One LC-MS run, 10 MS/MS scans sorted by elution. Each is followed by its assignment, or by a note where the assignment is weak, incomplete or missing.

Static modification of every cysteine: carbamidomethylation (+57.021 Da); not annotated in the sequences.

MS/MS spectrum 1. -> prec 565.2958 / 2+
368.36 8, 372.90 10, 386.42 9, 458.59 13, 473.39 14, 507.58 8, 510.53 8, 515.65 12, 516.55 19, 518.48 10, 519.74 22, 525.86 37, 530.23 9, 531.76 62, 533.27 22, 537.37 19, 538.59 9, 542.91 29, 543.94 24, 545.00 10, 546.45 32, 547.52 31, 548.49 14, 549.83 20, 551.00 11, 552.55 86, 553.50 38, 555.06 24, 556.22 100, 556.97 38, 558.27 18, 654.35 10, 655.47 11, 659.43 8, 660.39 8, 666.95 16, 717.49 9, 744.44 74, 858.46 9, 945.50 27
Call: LASNPNPTTSK
Confidence: 90%
Formula: C47H80N14O18
Precursor error: -0.4 ppm
What each peak is:
| m/z | ion |
|---|---|
| 368.36 | b4-H2O |
| 372.90 | y7++ |
| 386.42 | b4 |
| 473.39 | y9++ |
| 533.27 | y5 |
| 556.22 | precursor-H2O++ |
| 744.44 | y7 |
| 858.46 | y8 |
| 945.50 | y9 |

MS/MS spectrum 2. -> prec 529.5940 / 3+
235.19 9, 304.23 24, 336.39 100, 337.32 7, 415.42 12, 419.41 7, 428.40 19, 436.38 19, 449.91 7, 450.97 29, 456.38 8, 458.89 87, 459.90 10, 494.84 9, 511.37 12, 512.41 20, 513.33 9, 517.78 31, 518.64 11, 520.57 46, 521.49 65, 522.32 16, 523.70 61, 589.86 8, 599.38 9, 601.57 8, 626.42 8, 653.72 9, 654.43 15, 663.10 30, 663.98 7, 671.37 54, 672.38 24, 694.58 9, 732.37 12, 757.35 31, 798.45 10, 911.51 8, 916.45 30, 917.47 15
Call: YVKPEDPSPSDQPK
Confidence: 90%
Formula: C70H107N17O25
Precursor error: -1.4 ppm
What each peak is:
| m/z | ion |
|---|---|
| 235.19 | a2 |
| 336.39 | y6++ |
| 415.42 | b7++ |
| 419.41 | y8-H2O++ |
| 428.40 | y8++ |
| 449.91 | b8-H2O++ |
| 458.89 | b8++ |
| 523.70 | precursor-H2O+++ |
| 589.86 | y11-H2O++ |
| 663.10 | y12++ |
| 671.37 | y6 |
| 732.37 | b6 |
| 916.45 | b8 |
| 917.47 | b8 M+1 |

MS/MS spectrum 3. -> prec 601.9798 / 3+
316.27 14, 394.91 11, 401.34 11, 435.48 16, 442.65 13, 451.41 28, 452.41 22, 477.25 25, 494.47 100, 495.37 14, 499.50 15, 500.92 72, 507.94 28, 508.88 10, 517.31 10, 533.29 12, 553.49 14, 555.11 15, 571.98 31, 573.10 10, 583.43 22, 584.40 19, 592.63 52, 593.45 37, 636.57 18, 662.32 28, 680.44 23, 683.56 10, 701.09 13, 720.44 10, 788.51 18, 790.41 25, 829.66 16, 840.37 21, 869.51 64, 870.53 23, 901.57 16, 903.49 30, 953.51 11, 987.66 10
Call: FRENQLILQEEQEK
Confidence: 99%
Formula: C78H126N22O27
Precursor error: +0.7 ppm
What each peak is:
| m/z | ion |
|---|---|
| 394.91 | b6++ |
| 451.41 | b7++ |
| 507.94 | b8++ |
| 533.29 | y4 |
| 571.98 | b9++ |
| 636.57 | b10++ |
| 662.32 | y5 |
| 701.09 | b11++ |
| 788.51 | b6 |
| 790.41 | y6 |
| 829.66 | b13++ |
| 901.57 | b7 |
| 903.49 | y7 |

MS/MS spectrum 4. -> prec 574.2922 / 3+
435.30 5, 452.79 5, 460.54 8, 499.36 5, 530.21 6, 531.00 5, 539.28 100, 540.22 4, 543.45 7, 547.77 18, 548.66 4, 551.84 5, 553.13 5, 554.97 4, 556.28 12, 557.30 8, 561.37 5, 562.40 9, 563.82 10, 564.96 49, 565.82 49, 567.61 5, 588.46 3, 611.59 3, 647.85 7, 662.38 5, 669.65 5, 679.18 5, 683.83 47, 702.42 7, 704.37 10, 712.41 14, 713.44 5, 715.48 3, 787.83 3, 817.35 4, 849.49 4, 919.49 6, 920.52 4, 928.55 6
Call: DREPYGVNQYGPVVK
Confidence: 90%
Formula: C77H117N21O24
Precursor error: -1.9 ppm
What each peak is:
| m/z | ion |
|---|---|
| 452.79 | y8++ |
| 499.36 | y5 |
| 662.38 | y6 |
| 817.35 | b7 |

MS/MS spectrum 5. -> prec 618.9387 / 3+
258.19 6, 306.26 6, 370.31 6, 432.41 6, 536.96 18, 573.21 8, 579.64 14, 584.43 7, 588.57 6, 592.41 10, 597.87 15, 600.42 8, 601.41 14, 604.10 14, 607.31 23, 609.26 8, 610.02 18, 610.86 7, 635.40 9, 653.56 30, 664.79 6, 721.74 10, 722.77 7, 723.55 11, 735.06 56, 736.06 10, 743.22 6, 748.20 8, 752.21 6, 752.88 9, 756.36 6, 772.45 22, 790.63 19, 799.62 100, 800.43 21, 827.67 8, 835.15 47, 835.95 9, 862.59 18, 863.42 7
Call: WAEYCFWSVEQGHR
Confidence: 90%
Formula: C85H111N23O23S
Precursor error: -0.1 ppm
What each peak is:
| m/z | ion |
|---|---|
| 258.19 | b2 |
| 573.21 | y9++ |
| 609.26 | y5-NH3 |
| 653.56 | y10++ |
| 735.06 | y11++ |
| 772.45 | b12++ |
| 799.62 | y12++ |
| 835.15 | y13++ |

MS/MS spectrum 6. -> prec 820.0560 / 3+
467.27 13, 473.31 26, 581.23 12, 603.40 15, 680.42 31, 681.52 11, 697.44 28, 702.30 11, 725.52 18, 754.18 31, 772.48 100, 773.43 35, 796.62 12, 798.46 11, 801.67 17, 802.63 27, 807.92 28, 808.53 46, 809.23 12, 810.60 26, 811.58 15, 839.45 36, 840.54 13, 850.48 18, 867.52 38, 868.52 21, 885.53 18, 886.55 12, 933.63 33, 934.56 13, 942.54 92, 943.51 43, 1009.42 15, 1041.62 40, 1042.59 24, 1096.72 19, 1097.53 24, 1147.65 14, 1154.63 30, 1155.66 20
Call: EIWETRYEEVNGINSDFTQK
Confidence: 90%
Formula: C108H160N28O38
Precursor error: +0.5 ppm
What each peak is:
| m/z | ion |
|---|---|
| 725.52 | b11++ or y6 |
| 754.18 | b12++ |
| 798.46 | b6-NH3 |
| 810.60 | b13++ |
| 839.45 | y7 |
| 840.54 | y7 M+1 |
| 867.52 | b14++ |
| 1009.42 | y9 |
| 1147.65 | b19-H2O++ |

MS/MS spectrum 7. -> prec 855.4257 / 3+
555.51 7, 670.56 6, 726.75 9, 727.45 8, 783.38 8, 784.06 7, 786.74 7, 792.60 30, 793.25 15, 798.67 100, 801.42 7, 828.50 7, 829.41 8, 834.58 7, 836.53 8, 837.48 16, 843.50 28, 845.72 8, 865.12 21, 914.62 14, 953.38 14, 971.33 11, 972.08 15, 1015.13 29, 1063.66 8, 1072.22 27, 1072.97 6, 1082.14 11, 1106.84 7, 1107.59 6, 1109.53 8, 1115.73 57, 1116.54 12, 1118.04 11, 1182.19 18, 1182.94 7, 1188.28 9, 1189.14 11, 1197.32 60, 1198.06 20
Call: AVYSNSNVYLLDDPLSAVDSHVGK with an M+1 precursor
Confidence: 55%
Other candidates: AVYSNSDVYLLDDPLSAVDSHVGK (prob. 30%)
What each peak is under the best match:
| m/z | ion |
|---|---|
| 555.51 | y11++ |
| 726.75 | y14++ |
| 783.38 | y15++ |
| 792.60 | y22-H2O+++ |
| 798.67 | y22+++ |
| 865.12 | y16++ |
| 914.62 | y17++ |
| 971.33 | y18++ |
| 1015.13 | y19++ |
| 1072.22 | y20++ |
| 1109.53 | y11 |
| 1115.73 | y21++ |
| 1188.28 | y22-H2O++ |
| 1197.32 | y22++ |

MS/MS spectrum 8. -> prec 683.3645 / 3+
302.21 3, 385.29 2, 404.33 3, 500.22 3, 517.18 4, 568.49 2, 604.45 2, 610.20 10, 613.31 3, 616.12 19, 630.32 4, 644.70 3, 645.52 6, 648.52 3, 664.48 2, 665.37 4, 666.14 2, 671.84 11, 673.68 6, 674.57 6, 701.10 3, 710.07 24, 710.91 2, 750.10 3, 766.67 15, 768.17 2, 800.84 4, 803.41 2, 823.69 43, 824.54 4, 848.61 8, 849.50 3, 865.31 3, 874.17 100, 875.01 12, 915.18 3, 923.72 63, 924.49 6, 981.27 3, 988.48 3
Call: SDVTNLEEALSESITIAKK
Confidence: 90%
Formula: C87H150N22O34
Precursor error: +1.6 ppm
What each peak is:
| m/z | ion |
|---|---|
| 302.21 | b3 |
| 500.22 | b5-NH3 |
| 517.18 | b5 |
| 610.20 | y17-H2O+++ |
| 613.31 | b6-NH3 |
| 616.12 | y17+++ |
| 630.32 | b6 |
| 710.07 | y13++ |
| 766.67 | y14++ |
| 823.69 | y15++ |
| 874.17 | y16++ |
| 923.72 | y17++ |
| 981.27 | y18++ |

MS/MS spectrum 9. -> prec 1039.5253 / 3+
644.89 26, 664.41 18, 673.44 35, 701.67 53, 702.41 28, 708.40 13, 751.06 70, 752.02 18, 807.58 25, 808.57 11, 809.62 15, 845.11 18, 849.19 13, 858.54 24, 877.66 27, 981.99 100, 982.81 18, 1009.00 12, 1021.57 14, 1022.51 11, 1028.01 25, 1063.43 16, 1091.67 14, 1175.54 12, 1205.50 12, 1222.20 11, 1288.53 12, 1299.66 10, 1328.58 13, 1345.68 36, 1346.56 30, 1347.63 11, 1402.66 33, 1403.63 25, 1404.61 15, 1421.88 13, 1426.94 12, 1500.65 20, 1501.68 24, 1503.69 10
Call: VM(ox)SDLQDEQILLVLTGPGQQNITEAMEK
Confidence: 90%
Formula: C132H222N34O48S2
Precursor error: +4.0 ppm
What each peak is:
| m/z | ion |
|---|---|
| 673.44 | y12++ |
| 701.67 | y13++ or b12++ |
| 708.40 | y6 |
| 751.06 | b13++ |
| 807.58 | b14++ |
| 858.54 | y16++ |
| 877.66 | b16-H2O++ |
| 1028.01 | y19++ or b19++ |
| 1063.43 | y9 |
| 1091.67 | b20++ |
| 1175.54 | b10 |
| 1288.53 | b11 |
| 1328.58 | y12-NH3 |
| 1345.68 | y12 |
| 1346.56 | y12 M+1 |
| 1402.66 | y13 |
| 1403.63 | y13 M+1 |
| 1500.65 | b13 |
| 1503.69 | y14 |

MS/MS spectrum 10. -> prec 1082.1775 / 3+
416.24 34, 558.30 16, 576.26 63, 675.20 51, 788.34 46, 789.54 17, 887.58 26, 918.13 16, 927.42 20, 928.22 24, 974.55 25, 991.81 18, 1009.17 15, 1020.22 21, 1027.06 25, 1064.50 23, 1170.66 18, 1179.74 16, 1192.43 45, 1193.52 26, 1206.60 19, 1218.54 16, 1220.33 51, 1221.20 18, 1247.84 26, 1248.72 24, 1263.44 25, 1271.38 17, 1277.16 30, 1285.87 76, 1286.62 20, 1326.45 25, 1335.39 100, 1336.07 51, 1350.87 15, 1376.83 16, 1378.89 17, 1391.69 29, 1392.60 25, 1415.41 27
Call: NYDGDVQSDVVAQGYGSLGLMTSVLVCPDGK
Confidence: 90%
Formula: C138H218N36O50S2
Precursor error: +1.3 ppm
What each peak is:
| m/z | ion |
|---|---|
| 416.24 | y4 |
| 558.30 | y5-H2O |
| 576.26 | y5 |
| 675.20 | y6 |
| 788.34 | y7 |
| 887.58 | y8 |
| 927.42 | y18++ |
| 974.55 | y9 |
| 991.81 | y19++ |
| 1020.22 | b20++ |
| 1027.06 | y20++ |
| 1170.66 | b23-H2O++ |
| 1179.74 | b23++ |
| 1192.43 | b11 |
| 1193.52 | b11 M+1 |
| 1206.60 | y11 |
| 1220.33 | b24-H2O++ |
| 1263.44 | b12 |
| 1285.87 | b25++ |
| 1326.45 | b26-H2O++ |
| 1335.39 | b26++ |
| 1376.83 | y13 |
| 1391.69 | b13 |
| 1392.60 | b13 M+1 |
| 1415.41 | b27++ |

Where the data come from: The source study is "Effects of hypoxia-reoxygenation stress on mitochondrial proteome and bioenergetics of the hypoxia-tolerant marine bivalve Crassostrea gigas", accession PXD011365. Sample from Magallana gigas. Conditions of this sample: material: gill mitochondria; extract: phosphoprotein-enriched mitochondrial proteins. Digestion of the proteins employed trypsin. Tandem mass spectra were obtained by CID. MS2 resolution: low (0.5 m/z tolerance).